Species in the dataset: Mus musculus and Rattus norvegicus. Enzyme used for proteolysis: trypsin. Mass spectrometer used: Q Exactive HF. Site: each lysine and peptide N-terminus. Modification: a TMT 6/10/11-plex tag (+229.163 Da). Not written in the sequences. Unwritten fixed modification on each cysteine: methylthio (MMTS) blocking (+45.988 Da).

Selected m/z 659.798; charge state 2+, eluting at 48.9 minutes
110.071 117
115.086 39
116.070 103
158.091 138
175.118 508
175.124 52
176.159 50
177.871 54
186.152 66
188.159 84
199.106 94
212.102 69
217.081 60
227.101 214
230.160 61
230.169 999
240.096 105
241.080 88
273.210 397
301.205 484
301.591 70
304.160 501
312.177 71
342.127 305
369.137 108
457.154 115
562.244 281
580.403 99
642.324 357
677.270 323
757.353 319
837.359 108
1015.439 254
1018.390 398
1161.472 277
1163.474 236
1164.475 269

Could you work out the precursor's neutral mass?
Subtract 1.00728 from the m/z and multiply the result by 2: 1317.581 Da.

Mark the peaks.
158.09 (y1-NH3), 175.12 (y1), 199.11 (internal-PE-CO), 227.10 (internal-PE), 230.17 (cleaved tag), 273.21 (a1), 301.21 (b1), 304.16 (y2), 342.13 (internal-PED), 457.15 (internal-PEDD), 562.24 (y4), 642.32 (b4), 677.27 (y5), 757.35 (b5), 1015.44 (b7), 1018.39 (y8)

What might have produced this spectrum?
APEDDEEER (secure, 99%)

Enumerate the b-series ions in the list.
b1, b4, b5 and b7.

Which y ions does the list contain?
y1, y2, y4, y5 and y8.

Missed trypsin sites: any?
None were missed.

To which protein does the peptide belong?
Mitochondrial inner membrane m-AAA protease component paraplegin (Spg7, Q7TT47, Rattus norvegicus), residues 120 to 128.